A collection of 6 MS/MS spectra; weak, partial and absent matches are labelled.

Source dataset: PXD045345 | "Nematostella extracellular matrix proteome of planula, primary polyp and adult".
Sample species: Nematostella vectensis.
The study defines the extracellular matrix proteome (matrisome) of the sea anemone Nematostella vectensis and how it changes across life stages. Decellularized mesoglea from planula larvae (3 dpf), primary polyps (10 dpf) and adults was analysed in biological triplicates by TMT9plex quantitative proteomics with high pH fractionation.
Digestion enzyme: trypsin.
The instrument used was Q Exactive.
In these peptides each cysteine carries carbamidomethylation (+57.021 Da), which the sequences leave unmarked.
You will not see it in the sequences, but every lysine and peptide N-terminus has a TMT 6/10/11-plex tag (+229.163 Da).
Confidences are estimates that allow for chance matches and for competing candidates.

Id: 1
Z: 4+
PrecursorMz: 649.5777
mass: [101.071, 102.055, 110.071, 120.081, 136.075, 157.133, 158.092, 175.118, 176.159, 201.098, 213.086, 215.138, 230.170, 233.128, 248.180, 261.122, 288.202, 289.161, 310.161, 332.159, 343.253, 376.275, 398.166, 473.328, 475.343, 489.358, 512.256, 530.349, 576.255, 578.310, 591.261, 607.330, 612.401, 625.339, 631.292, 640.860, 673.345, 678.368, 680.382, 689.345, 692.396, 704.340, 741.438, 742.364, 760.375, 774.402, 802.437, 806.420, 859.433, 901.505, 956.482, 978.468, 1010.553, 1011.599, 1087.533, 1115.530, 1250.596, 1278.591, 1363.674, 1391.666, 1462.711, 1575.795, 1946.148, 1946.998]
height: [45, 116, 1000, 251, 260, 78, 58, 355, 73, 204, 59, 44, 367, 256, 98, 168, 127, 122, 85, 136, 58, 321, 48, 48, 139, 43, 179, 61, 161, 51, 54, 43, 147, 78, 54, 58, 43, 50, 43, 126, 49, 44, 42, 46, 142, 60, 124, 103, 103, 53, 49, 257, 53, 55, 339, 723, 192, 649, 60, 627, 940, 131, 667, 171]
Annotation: 175.12 is y1 +R, 576.26 is y4 +TM[Oxidation]H[Oxidation], 689.35 is y5 +I, 760.38 is y6 +A, 578.31 is b3 +SFN, 806.42 is b5 +ID, 978.47 is b7 +GD, 1115.53 is b8 +H, 1278.59 is b9 +Y, 1391.67 is b10 +L, 1462.71 is b11 +A, 1575.80 is b12 +I, 158.09 is y1-NH3, 310.16 is y2-H2O, 512.26 is y4-CH4SO, 625.34 is y5-CH4SO, 742.36 is y6-H2O, 631.29 is b9-NH3++, 1087.53 is a8, 1250.60 is a9, 1363.67 is a10, 215.14 is internal-IT, 233.13 is internal-PY-CO, 261.12 is internal-PY, 332.16 is internal-PYA, 110.07 is imm H, 120.08 is imm F, 136.08 is imm Y, 230.17 is tag ion
Top candidate: SFNIDGDHYLAIPYAITM[Oxidation]H[Oxidation]R [75%]; or none of these [25%]

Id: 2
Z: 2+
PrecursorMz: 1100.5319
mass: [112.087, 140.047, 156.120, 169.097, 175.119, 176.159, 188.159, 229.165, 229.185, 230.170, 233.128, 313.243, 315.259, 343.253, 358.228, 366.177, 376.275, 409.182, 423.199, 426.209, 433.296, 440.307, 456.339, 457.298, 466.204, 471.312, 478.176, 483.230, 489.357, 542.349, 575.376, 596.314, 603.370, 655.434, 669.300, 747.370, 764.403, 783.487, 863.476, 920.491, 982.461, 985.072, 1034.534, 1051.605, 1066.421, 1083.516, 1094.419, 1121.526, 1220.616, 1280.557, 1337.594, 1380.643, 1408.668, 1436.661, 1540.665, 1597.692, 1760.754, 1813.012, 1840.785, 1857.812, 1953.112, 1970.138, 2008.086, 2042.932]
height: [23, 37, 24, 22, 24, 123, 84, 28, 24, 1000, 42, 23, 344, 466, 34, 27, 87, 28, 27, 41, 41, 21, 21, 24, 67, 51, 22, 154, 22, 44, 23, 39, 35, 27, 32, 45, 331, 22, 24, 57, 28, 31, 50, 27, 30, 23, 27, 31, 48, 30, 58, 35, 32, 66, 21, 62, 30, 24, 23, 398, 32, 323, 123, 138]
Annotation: 175.12 is y1 +R, 426.21 is y4 +PN[Ammonia-loss]G, 483.23 is y5 +G, 596.31 is y6 +I, 764.40 is y8 +PA, 863.48 is y9 +V, 920.49 is y10 +G, 1034.53 is y11 +N, 1220.62 is y12 +W, 1380.64 is y13 +C, 1540.67 is y14 +C, 1597.69 is y15 +G, 1760.75 is y16 +Y, 1857.81 is y17 +P, 343.25 is b1 +L, 440.31 is b2 +P, 603.37 is b3 +Y, 1337.59 is b9, 1436.66 is b10 +V, 409.18 is y4-NH3, 466.20 is y5-NH3, 747.37 is y8-NH3, 1840.79 is y17-NH3, 315.26 is a1, 575.38 is a3, 1408.67 is a10, 169.10 is internal-PA, 478.18 is internal-PYGC, 112.09 is imm R-NH3, 230.17 is tag ion
Top candidate: LPYGCCWNGVPAIGPN[Ammonia-loss]GR [70%]; or none of these [30%]

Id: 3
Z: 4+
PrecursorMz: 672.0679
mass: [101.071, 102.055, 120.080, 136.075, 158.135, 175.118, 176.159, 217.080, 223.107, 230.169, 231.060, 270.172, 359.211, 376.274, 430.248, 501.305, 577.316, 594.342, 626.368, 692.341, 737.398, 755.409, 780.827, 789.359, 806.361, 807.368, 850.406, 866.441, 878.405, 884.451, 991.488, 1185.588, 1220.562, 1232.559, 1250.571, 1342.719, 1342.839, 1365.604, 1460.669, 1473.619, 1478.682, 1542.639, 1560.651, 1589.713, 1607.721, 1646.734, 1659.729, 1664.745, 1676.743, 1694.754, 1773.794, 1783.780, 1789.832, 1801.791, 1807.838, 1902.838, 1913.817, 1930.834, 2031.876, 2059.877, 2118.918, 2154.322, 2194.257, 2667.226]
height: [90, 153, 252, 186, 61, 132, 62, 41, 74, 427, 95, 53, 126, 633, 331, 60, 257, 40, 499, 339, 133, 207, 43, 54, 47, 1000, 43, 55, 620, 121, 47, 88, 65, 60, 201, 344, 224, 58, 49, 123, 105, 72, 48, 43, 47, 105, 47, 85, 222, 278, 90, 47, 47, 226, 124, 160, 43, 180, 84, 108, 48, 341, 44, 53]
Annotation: none made
Top candidate: no reliable match

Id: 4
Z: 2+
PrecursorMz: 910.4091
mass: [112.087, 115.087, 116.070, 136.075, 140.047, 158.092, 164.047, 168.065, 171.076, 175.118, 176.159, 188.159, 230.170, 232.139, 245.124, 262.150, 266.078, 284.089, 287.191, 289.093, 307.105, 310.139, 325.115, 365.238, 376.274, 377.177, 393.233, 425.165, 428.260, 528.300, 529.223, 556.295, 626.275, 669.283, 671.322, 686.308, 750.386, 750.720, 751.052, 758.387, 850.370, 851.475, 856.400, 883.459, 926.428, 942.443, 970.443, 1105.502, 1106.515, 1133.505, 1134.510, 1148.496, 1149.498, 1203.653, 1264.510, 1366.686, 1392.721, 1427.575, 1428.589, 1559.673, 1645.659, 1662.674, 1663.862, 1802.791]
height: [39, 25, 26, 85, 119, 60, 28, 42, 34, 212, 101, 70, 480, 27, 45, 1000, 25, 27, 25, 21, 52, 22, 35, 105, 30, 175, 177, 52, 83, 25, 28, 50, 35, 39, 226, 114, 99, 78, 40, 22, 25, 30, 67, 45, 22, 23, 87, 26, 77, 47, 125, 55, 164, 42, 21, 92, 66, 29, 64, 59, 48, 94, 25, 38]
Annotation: 175.12 is y1 +R, 262.15 is y2 +S, 377.18 is y3 +D, 686.31 is y6 +PPD, 1148.50 is y10, 393.23 is b1 +Y, 556.30 is b2 +Y, 671.32 is b3 +D, 856.40 is b5 +GQ, 970.44 is b6 +N, 1133.51 is b7 +Y, 158.09 is y1-NH3, 245.12 is y2-NH3, 669.28 is y6-NH3, 365.24 is a1, 528.30 is a2, 942.44 is a6, 310.14 is internal-PPD, 425.17 is internal-PPDD, 112.09 is imm R-NH3, 136.08 is imm Y, 230.17 is tag ion, 1134.51 is b7 M+1, 1149.50 is y10 M+1
Top candidate: YYDGQNYPPDDSR isolated at M+1 [90%]
Intensity explained: 65%

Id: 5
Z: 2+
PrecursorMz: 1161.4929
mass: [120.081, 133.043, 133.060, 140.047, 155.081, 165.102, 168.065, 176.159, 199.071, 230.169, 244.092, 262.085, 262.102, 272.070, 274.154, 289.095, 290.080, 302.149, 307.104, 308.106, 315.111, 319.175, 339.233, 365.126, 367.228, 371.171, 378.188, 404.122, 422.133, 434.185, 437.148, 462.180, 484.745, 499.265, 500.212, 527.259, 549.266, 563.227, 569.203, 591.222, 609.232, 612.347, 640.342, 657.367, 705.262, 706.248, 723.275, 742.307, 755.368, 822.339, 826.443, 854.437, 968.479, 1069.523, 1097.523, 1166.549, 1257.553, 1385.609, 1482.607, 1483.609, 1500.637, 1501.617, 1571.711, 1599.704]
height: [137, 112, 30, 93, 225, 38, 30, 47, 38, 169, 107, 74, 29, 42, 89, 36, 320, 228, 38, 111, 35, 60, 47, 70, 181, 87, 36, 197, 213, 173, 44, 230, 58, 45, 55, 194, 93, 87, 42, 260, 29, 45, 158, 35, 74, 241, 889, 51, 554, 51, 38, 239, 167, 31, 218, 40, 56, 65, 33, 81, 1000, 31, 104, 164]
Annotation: 133.06 is y1 +N, 262.10 is y2 +E, 422.13 is y3 +C, 569.20 is y4 +F, 723.28 is y6 +PG, 822.34 is y7 +V, 367.23 is b1 +H, 527.26 is b2 +C, 640.34 is b3 +I, 755.37 is b4 +D, 854.44 is b5 +V, 968.48 is b6 +N, 1097.52 is b7 +E, 1257.55 is b8 +C, 1385.61 is b9 +Q, 1500.64 is b10 +D, 1599.70 is b11 +V, 244.09 is y2-H2O, 404.12 is y3-H2O, 705.26 is y6-H2O, 706.25 is y6-NH3, 1483.61 is b10-NH3, 742.31 is b10-NH3++, 339.23 is a1, 499.27 is a2, 612.35 is a3, 826.44 is a5, 1069.52 is a7, 1571.71 is a11, 155.08 is internal-PG, 262.09 is internal-EC-CO, 272.07 is internal-EC-H2O, 289.10 is internal-CQ, 290.08 is internal-EC, 302.15 is internal-PGF, 308.11 is internal-FC, 365.13 is internal-GFC, 437.15 is internal-FCE, 462.18 is internal-PGFC, 591.22 is internal-PGFCE, 120.08 is imm F, 133.04 is imm C(cam), 230.17 is tag ion
Top candidate: HCIDVNECQDVPGFCEN [99%]
Intensity explained: 86%
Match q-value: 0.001

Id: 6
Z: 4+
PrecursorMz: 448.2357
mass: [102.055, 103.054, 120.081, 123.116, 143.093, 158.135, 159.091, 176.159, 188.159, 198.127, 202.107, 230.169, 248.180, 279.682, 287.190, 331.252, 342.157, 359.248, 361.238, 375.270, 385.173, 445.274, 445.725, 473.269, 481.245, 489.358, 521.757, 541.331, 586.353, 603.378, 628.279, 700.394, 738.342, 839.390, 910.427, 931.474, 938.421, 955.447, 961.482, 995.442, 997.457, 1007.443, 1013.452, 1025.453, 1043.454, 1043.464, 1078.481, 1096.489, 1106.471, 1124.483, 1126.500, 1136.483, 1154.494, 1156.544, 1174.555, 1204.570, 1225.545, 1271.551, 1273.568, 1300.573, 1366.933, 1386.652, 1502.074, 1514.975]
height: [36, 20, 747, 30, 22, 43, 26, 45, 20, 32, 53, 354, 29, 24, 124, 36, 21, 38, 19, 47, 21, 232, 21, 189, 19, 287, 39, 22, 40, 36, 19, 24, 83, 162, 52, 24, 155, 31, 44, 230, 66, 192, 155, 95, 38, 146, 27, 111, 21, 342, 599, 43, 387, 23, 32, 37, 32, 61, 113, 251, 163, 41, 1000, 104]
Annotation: none made
Top candidate: unidentified